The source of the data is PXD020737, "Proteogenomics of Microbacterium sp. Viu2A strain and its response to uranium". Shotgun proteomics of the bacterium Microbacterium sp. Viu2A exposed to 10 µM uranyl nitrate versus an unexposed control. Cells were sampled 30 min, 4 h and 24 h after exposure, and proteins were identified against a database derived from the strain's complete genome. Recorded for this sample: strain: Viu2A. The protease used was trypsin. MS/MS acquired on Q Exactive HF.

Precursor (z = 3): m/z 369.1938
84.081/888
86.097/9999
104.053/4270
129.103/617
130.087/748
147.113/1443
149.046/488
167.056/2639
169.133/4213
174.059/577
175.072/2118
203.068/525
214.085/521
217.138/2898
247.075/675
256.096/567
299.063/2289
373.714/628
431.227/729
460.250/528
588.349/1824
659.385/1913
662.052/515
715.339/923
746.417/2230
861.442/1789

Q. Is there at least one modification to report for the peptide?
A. None.

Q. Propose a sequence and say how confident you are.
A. IMDSAGRVEK
Probability correct: 0.99

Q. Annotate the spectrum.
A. 84.08 (immonium K-NH3), 86.10 (immonium L/I), 104.05 (immonium M), 129.10 (y1-H2O+), 130.09 (y1-NH3+), 147.11 (y1+), 175.07 (int. DS-CO), 203.07 (int. DS), 217.14 (a2+), 247.08 (int. MD), 373.71 (y7++), 431.23 (y8++), 588.35 (y5+), 659.39 (y6+), 746.42 (y7+), 861.44 (y8+)

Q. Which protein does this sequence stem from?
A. Large ribosomal subunit protein bL31B (rpmE2, A0A147F5Q9, Microbacterium testaceum), residues 63 to 72; it is shared, with other genes numbering 1.

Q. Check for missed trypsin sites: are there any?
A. 1, on the C-terminal side of R7.

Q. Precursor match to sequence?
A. We calculate m/z 369.1939, so the error is -0.2 ppm.

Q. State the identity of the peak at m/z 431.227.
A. The peak at m/z 431.227 comes from y8++, that is, the last 8 residues (DSAGRVEK), charge 2+.